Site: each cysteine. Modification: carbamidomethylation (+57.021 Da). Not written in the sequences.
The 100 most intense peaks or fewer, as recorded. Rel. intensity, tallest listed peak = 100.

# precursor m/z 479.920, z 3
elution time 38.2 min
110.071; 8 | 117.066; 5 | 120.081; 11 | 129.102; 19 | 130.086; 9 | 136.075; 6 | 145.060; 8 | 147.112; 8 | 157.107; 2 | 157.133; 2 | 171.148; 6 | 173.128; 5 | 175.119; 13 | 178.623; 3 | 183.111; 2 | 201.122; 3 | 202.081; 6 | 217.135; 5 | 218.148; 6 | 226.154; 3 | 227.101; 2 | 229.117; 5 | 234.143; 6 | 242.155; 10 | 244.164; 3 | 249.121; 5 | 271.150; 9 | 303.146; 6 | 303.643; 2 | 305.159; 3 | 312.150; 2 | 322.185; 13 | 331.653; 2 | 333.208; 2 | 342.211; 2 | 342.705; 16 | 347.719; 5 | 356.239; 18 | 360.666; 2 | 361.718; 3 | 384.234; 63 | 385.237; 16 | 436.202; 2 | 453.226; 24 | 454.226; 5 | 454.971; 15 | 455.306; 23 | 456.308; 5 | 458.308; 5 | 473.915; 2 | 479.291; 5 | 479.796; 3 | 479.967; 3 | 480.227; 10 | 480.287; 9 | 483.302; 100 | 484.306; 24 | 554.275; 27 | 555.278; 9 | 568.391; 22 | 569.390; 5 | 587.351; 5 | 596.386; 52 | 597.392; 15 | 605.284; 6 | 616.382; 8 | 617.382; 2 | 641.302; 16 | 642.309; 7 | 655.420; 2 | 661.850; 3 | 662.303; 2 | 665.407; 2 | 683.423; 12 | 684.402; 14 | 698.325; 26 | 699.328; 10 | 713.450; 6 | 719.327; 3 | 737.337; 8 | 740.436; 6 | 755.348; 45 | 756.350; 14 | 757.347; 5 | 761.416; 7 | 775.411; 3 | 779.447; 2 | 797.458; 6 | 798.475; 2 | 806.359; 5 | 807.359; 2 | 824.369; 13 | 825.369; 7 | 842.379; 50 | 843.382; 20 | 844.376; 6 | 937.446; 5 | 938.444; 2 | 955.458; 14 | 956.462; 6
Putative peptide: [Acetyl]-KNVVLSGGSTMFR
Confidence: 99%
PTMs: acetylation on the N-terminus
Elemental formula: C62H104N18O19S
Calculated mass: 1436.7446 Da
Intensity explained: 47%
Protein's organism: Homo sapiens
Neutral mass: 1436.738 Da
Assigned peaks: 175.119 y1, 322.185 y2, 453.226 y3, 554.275 y4, 641.302 y5, 698.325 y6, 755.348 y7, 842.379 y8, 955.458 y9, 242.155 b4²⁺, 596.386 b5, 342.211 b6²⁺, 740.436 b7, 797.458 b8, 157.107 y1-H2O, 305.159 y2-NH3, 436.202 y3-NH3, 312.150 y5-H2O²⁺, 737.337 y7-H2O, 824.369 y8-H2O, 937.446 y9-H2O, 665.407 b6-H2O, 333.208 b6-H2O²⁺, 361.718 b7-H2O²⁺, 779.447 b8-H2O, 473.915 p-H2O³⁺, 117.066 internal SG-CO, 145.060 internal SG, 173.128 internal LS-CO, 183.111 internal LS-H2O, 201.122 internal LS, 202.081 internal SGG, 120.081 immonium F, 454.226 y3 M+1, 555.278 y4 M+1, 597.392 b5 M+1, 642.309 y5 M+1, 699.328 y6 M+1, 756.350 y7 M+1, 757.347 y7 M+2, 825.369 y8-H2O M+1, 843.382 y8 M+1, 938.444 y9-H2O M+1, 956.462 y9 M+1

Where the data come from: The biological source of the sample is Homo sapiens. Precursors were fragmented using HCD.